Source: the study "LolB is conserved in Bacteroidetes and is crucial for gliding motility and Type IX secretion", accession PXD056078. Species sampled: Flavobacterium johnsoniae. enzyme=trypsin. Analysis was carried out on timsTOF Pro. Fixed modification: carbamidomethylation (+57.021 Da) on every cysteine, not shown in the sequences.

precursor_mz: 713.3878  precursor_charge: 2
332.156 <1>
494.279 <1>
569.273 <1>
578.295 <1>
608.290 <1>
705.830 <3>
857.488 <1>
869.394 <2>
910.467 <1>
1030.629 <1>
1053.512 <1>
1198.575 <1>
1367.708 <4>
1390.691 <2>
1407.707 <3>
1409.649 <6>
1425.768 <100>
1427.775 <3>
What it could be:
  RPEGEVIEVIER - 60%
Observed mass: 1424.761 Da
Peak identities: 1425.768 = parent, 569.273 = b5, 910.467 = b8, 578.295 = y10-NH3(2+)